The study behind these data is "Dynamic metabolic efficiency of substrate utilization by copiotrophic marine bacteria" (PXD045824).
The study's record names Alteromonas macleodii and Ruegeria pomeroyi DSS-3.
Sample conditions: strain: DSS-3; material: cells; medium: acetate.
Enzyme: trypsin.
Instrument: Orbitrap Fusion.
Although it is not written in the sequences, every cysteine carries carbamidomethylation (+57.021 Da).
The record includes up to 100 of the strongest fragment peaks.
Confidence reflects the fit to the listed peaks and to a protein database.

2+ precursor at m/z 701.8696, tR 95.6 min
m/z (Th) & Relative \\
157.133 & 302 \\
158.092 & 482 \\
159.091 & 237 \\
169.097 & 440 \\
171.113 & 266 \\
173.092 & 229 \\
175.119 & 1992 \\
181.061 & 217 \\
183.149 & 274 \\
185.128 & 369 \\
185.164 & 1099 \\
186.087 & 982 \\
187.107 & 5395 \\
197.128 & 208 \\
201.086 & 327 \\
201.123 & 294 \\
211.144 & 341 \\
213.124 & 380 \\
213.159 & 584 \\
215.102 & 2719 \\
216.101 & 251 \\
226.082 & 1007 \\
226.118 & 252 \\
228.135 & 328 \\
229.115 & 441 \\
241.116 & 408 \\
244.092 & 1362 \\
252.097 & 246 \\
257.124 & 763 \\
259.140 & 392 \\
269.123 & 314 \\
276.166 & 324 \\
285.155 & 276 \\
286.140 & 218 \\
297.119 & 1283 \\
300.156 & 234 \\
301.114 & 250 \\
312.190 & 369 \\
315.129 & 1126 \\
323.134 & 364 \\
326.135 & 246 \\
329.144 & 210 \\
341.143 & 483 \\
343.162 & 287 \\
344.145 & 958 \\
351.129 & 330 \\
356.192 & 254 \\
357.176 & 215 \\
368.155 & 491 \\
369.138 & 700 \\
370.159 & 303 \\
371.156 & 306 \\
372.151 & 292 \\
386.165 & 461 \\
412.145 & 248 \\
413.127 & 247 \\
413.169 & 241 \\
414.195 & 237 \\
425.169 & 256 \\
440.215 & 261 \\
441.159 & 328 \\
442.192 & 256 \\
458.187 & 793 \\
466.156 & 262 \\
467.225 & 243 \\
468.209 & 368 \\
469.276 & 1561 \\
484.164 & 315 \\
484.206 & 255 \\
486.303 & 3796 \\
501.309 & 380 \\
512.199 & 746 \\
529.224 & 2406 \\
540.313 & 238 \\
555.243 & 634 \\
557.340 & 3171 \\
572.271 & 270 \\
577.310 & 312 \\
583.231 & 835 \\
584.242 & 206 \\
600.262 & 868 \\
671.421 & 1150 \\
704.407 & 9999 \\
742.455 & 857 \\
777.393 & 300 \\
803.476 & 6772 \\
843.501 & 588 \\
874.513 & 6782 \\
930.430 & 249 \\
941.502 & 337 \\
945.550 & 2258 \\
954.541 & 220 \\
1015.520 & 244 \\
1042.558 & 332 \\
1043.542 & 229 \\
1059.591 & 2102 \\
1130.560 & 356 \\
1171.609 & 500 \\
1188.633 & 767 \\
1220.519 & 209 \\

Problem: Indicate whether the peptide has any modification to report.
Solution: None to report.

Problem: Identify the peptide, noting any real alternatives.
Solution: DVENAAVFAPLTR - 99%

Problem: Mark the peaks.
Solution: y1-NH3 (158.092), int AP (169.097), int AV (171.113), y1 (175.119), int PL-CO (183.149), int NA (186.087), a2 (187.107), int PL (211.144), b2 (215.102), int EN-H2O (226.082), int EN (244.092), int NAA (257.124), y2-NH3 (259.140), y2 (276.166), int ENA-H2O (297.119), int PLT (312.190), int ENA (315.129), b3-H2O (326.135), int VEN (343.162), b3 (344.145), int NAAV (356.192), int ENAA (386.165), int VENA (414.195), b4-NH3 (441.159), b4 (458.187), y4-NH3 (469.276), y4 (486.303), b5-NH3 (512.199), b5 (529.224), y5-NH3 (540.313), y5 (557.340), b6-NH3 (583.231), b6 (600.262), y6 (704.407), y7 (803.476), y8 (874.513), y9 (945.550), y10-NH3 (1042.558), y10 (1059.591), y11-NH3 (1171.609), y11 (1188.633)

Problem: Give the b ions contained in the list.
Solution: b2, b3, b4, b5 and b6.